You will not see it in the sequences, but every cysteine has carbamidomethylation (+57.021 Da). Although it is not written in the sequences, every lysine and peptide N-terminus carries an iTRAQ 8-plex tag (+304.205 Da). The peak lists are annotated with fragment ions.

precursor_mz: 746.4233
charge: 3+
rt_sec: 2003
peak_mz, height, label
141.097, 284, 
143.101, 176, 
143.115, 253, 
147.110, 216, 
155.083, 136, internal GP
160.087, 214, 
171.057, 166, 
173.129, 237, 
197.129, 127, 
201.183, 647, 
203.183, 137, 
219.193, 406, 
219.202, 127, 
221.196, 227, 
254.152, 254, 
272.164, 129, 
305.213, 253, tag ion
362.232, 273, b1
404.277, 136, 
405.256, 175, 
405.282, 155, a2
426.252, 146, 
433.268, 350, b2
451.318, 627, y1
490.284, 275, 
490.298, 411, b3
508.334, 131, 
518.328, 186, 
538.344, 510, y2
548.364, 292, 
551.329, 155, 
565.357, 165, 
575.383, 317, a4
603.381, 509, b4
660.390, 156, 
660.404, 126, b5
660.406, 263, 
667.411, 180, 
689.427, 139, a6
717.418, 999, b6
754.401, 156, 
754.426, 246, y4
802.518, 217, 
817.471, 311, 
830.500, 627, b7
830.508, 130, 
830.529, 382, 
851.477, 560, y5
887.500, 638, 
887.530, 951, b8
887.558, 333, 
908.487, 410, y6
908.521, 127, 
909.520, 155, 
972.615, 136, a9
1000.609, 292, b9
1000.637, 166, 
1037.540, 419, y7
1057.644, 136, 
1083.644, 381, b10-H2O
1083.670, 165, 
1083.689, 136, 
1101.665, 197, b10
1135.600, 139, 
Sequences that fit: {"GAGIGGLGITVEGPSESK": 0.99}
Modified residues: only the fixed ones | Formula: C83[13C]14H165N25[15N]2O32 | Calculated monoisotopic mass: 2236.2524 Da | Mass error: -1.9 ppm | Share of listed intensity explained: 50% | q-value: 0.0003 | Organism: Mus musculus | Observed mass: 2236.248 Da | Order not fixed by the main ion series: S15-E16

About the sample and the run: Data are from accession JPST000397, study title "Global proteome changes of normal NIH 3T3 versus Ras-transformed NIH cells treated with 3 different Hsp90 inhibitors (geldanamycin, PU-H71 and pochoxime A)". Sample organism: Mus musculus. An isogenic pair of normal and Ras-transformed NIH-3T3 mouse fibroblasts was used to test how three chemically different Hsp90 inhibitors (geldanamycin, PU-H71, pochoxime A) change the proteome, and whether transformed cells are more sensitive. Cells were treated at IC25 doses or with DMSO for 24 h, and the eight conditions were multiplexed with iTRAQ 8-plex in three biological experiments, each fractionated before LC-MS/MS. Experimental condition: material: cultured fibroblast cells; time: 24 h treatment; medium: DMEM with 10% fetal bovine serum; mixed in run: normal NIH-3T3 and Ras-transformed NIH-3T3 cells treated with vehicle (DMSO), geldanamycin, PU-H71 or pochoxime A. Cleavage enzyme: trypsin. Instrument | TripleTOF 5600.